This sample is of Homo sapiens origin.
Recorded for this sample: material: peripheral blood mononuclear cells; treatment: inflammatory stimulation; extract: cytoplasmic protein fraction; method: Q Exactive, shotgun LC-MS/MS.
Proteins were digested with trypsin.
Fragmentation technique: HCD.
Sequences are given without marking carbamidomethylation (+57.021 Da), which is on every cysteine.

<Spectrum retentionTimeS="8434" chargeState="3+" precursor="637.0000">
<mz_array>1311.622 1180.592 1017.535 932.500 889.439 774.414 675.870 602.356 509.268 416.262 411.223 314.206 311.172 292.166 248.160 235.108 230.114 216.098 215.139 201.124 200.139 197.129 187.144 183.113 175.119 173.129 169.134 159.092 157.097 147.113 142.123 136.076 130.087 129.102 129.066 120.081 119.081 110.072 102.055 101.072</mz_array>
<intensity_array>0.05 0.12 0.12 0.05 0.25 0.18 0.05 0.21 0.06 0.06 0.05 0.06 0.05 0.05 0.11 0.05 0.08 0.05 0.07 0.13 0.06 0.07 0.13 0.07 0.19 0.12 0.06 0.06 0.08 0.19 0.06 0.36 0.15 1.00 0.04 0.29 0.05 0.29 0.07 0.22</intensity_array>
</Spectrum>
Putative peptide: GVQSLLMYKDGDSVLQR
Confidence in the match: 0.99
Alternatives: none
Calculated monoisotopic mass: 1907.9775 Da; Mass error: +0.4 ppm; Cleavages seen: 9 of 16; Taxon: Homo sapiens; Precursor neutral mass: 1907.978 Da
Explained peaks: 101.072 immonium Q, 129.102 a2, 136.076 immonium Y, 157.097 b2, 173.129 int. SL-CO, 175.119 y1, 183.113 int. SL-H2O, 201.124 int. SL, 216.098 int. QS, 292.166 int. YK, 314.206 int. SLL, 416.262 y3, 509.268 y9++, 602.356 y5, 774.414 y7, 889.439 y8, 1017.535 y9, 1180.592 y10, 1311.622 y11